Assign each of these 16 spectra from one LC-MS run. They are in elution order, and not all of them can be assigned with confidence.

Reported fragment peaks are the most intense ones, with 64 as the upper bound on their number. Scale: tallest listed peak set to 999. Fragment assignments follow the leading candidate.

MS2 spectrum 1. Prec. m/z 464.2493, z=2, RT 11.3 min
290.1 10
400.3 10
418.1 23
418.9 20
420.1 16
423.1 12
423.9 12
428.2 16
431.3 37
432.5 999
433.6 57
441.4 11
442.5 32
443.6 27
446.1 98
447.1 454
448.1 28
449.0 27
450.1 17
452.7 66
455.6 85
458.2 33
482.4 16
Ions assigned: nothing assigned
Candidates, best first: no confident match

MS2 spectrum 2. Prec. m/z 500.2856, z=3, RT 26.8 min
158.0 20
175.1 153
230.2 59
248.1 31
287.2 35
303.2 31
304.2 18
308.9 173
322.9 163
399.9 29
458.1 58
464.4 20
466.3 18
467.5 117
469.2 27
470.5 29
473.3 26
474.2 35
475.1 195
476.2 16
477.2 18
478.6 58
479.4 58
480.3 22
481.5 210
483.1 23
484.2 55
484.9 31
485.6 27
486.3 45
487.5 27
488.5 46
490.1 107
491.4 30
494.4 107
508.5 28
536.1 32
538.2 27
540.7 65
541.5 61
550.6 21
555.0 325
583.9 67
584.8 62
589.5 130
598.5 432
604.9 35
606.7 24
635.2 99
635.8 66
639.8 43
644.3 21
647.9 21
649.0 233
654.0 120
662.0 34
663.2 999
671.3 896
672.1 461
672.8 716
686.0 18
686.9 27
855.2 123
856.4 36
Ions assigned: 175.1 is y1; 538.2 is y4; 855.2 is y7; 287.2 is b1; 644.3 is b2; 322.9 is b2 2+; 399.9 is b4 2+; 481.5 is b5 2+; 555.0 is b6 2+; 598.5 is b7 2+; 663.2 is b8 2+; 589.5 is b7-H2O 2+; 654.0 is b8-H2O 2+; 494.4 is p-H2O 3+
Candidates, best first:
1. (tmt)-GK(tmt)PGYFSER, probability 99%
Error: +0.3 ppm

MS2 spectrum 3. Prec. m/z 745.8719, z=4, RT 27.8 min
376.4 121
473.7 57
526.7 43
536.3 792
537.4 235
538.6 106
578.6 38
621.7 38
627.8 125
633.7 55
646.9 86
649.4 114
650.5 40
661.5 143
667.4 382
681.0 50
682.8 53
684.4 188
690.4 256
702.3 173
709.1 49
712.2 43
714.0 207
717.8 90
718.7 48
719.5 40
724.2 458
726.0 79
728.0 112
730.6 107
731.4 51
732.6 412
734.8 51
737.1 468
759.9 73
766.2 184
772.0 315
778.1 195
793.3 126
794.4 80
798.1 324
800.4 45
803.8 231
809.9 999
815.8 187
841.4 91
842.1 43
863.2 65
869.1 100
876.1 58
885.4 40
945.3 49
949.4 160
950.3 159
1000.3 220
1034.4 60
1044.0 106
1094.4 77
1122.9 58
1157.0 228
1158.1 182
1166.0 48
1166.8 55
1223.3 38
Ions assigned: nothing assigned
Candidates, best first: no confident match

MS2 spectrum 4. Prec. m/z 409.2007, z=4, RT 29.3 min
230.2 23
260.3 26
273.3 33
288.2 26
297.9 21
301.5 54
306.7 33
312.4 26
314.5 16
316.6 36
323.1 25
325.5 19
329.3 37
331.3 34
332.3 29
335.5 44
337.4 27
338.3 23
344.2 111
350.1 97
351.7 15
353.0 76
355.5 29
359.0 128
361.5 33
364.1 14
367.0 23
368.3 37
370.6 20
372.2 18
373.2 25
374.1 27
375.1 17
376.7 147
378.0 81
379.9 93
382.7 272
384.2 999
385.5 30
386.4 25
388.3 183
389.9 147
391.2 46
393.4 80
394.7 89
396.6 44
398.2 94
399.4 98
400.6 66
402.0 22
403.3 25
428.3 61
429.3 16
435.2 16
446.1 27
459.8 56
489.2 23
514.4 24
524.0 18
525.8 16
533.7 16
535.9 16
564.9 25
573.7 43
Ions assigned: nothing assigned
Candidates, best first: unidentified

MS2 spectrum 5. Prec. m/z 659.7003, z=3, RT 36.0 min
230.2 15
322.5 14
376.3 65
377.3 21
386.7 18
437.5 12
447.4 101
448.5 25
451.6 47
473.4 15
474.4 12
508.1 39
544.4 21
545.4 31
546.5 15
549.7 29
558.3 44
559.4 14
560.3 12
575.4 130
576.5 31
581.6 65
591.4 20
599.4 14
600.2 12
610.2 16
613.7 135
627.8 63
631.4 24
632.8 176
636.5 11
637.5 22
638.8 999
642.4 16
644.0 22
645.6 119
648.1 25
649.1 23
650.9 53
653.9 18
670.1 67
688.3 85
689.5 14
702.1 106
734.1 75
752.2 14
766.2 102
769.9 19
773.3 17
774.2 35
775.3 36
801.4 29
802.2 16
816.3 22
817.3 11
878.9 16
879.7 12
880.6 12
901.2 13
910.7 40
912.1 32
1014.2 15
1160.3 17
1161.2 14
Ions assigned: 376.3 is y1; 447.4 is y2; 575.4 is y3; 688.3 is y4; 508.1 is b6 2+; 581.6 is b7 2+; 645.6 is b8 2+; 702.1 is b9 2+; 766.2 is b10 2+; 801.4 is b11 2+; 558.3 is y3-NH3; 377.3 is y1 13C; 448.5 is y2 13C; 559.4 is y3-NH3 13C; 576.5 is y3 13C
Candidates, best first:
1. (tmt)-RQEEELM(ox)QLQAK(tmt), probability 98%
Error: +1.2 ppm

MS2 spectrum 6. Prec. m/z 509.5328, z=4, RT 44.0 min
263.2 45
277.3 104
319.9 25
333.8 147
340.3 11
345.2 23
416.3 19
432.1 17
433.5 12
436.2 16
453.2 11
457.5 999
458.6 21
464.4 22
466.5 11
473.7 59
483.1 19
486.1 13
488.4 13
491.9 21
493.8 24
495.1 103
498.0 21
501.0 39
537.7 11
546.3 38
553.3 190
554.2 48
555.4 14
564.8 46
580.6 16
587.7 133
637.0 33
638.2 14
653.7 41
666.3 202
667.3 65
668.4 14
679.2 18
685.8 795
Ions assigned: 587.7 is y8 2+; 637.0 is y9 2+; 685.8 is y10 2+; 457.5 is y10 3+; 495.1 is y11 3+; 345.2 is b1; 553.3 is b3; 277.3 is b3 2+; 666.3 is b4; 333.8 is b4 2+; 554.2 is b3 13C; 667.3 is b4 13C
Candidates, best first:
1. (tmt)-DAHIPVVEEHVM(ox)GK(tmt), probability 99%
Error: +2.3 ppm

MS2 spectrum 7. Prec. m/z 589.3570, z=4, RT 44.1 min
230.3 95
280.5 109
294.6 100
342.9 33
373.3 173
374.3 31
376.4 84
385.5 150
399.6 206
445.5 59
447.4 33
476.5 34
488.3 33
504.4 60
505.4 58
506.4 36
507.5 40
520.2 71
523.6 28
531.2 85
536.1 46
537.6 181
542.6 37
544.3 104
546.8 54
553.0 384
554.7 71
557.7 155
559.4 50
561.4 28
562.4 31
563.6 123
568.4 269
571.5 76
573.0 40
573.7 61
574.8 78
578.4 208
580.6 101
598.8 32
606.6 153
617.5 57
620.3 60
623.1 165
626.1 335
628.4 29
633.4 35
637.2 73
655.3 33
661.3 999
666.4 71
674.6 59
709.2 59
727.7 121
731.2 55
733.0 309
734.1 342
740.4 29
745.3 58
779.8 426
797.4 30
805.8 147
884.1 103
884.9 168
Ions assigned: 376.4 is y1; 620.3 is y3; 553.0 is y7 2+; 779.8 is y11 2+; 557.7 is y12 3+; 884.9 is y13 2+; 294.6 is b1 2+; 797.4 is b3; 399.6 is b3 2+; 568.4 is b6 2+; 626.1 is b7 2+; 740.4 is b9 2+; 559.4 is a1
Candidates, best first:
1. (tmt)-K(tmt)PIPLQDQTVRDEK(tmt), probability 99%
Error: +2.2 ppm

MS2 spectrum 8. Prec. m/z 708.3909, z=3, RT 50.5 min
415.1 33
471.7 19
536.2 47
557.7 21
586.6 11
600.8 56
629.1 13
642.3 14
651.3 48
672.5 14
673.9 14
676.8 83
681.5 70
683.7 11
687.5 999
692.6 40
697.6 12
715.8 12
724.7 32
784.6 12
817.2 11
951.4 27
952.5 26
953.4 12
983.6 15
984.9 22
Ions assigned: 415.1 is b3 2+; 536.2 is b5 2+; 651.3 is b7 2+; 724.7 is b8 2+
Candidates, best first:
1. (tmt)-K(tmt)LQLEETM(ox)PSPYGR, probability 90%
Error: +0.5 ppm

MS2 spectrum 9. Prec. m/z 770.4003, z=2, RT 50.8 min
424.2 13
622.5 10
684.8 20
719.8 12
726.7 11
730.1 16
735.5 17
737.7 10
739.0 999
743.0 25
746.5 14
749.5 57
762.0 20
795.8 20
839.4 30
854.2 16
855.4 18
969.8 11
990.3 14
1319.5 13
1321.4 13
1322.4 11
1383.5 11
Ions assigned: nothing assigned
Candidates, best first:
1. (tmt)-GYGFAEYM(ox)K(tmt), probability 60%

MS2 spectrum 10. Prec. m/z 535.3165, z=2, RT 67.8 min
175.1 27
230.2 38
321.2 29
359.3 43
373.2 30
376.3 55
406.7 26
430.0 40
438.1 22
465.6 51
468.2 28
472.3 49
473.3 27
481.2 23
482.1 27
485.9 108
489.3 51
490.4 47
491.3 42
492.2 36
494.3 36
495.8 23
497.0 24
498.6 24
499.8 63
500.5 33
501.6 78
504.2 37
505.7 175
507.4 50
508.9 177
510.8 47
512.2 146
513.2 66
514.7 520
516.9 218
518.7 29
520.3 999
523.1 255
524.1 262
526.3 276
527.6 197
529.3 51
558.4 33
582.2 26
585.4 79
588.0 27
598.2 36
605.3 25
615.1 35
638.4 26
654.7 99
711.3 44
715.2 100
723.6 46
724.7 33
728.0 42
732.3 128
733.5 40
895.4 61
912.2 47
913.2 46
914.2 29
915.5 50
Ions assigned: nothing assigned
Candidates, best first: unidentified

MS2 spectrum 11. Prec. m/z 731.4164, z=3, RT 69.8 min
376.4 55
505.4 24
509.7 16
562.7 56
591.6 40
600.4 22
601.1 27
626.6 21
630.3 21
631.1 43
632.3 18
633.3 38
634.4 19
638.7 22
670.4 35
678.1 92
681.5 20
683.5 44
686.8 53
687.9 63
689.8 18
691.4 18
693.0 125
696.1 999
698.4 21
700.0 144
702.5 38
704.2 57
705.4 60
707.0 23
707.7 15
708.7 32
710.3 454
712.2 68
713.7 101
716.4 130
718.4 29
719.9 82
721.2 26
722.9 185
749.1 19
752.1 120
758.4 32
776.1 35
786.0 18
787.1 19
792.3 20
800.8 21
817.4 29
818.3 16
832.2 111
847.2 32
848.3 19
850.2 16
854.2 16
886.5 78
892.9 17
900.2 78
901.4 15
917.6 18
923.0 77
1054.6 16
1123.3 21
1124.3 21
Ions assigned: nothing assigned
Candidates, best first: unassigned

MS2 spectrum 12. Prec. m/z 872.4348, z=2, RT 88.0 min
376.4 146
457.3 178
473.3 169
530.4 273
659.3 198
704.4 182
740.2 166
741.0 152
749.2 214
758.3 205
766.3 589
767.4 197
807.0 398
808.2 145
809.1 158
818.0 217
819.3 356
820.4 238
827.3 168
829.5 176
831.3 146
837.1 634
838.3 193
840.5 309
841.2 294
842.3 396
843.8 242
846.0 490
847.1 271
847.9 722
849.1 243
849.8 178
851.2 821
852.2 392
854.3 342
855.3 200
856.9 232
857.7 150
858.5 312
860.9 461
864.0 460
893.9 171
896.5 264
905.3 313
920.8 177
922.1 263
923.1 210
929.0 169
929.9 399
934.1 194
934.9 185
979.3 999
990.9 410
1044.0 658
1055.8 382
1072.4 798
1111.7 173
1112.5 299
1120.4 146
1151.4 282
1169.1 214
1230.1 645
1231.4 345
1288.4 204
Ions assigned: nothing assigned
Candidates, best first: not identified

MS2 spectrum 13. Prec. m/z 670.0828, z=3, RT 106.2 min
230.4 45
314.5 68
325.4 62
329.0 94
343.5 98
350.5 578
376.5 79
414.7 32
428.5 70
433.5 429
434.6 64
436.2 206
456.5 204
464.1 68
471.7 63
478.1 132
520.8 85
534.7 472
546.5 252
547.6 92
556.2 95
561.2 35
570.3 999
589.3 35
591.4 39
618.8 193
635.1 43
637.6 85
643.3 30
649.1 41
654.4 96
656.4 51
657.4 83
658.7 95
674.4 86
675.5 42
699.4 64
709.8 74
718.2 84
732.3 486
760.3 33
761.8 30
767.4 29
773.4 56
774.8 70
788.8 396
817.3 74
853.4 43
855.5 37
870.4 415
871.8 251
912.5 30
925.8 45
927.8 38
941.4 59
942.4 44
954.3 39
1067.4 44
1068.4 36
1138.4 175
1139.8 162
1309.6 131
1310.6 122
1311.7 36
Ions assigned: nothing assigned
Candidates, best first: unknown

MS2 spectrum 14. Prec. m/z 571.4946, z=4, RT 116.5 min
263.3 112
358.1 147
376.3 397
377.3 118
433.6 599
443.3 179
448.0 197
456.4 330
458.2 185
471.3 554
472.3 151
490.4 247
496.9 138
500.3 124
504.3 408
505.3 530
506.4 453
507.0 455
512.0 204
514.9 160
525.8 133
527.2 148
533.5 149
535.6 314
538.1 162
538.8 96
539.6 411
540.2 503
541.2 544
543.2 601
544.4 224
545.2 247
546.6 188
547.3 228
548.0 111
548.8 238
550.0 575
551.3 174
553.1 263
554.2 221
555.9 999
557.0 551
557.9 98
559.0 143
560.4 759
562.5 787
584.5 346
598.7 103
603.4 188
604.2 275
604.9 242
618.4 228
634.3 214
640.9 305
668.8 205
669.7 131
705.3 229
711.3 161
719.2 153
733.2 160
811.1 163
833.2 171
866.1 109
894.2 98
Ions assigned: nothing assigned
Candidates, best first: not identified

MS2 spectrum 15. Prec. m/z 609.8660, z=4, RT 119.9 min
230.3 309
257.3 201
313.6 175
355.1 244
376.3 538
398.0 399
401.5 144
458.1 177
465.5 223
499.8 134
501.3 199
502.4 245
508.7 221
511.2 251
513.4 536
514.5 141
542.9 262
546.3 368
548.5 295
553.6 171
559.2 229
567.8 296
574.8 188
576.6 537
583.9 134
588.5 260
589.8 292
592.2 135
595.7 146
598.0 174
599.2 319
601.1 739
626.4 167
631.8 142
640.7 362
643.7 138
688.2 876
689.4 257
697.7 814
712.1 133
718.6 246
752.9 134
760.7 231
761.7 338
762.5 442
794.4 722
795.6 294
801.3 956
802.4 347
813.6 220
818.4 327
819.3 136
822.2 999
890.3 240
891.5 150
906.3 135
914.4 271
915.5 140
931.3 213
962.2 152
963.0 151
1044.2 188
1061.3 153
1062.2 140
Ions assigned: 376.3 is y1; 257.3 is y2 2+; 626.4 is y3; 794.4 is y5; 640.7 is y7 2+; 697.7 is y8 2+; 465.5 is y8 3+; 761.7 is y9 2+; 818.4 is y10 2+; 546.3 is y10 3+; 583.9 is y11 3+; 559.2 is b3; 688.2 is b4; 801.3 is b5; 914.4 is b6; 822.2 is b10 2+; 906.3 is b12 2+; 963.0 is b13 2+; 513.4 is y2 or b7-H2O 2+; 689.4 is b4 13C; 802.4 is b5 13C; 915.5 is b6 13C
Candidates, best first:
1. (tmt)-TLDEILENQK(tmt)PALHK(tmt), probability 99%
Error: -0.3 ppm

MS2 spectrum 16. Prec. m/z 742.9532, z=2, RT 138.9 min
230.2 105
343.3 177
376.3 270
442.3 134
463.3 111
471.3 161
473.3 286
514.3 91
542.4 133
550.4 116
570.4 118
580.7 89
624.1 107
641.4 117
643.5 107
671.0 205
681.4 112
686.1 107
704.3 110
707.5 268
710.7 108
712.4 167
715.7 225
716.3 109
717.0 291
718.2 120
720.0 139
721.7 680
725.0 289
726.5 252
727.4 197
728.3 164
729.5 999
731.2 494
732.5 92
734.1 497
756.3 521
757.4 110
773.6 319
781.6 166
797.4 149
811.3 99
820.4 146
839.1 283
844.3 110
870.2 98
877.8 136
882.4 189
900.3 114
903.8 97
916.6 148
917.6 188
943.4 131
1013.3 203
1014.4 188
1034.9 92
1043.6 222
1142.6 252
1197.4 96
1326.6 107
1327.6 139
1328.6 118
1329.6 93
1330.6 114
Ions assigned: 729.5 is y7; 844.3 is y8; 943.4 is y9; 1142.6 is y11; 343.3 is b1; 471.3 is b2; 542.4 is b3; 641.4 is b4; 756.3 is b5; 900.3 is b7; 882.4 is b7-H2O; 514.3 is a3; 734.1 is p-H2O 2+; 757.4 is b5 13C
Candidates, best first:
1. (tmt)-LQAVDSGLIALR, probability 99%
Error: -0.5 ppm

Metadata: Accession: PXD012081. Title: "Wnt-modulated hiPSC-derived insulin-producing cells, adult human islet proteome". This one is from Homo sapiens. Protease used: trypsin. MS2 spectra: CID, acquired on Orbitrap Fusion. Fragment tolerance: 0.5 m/z.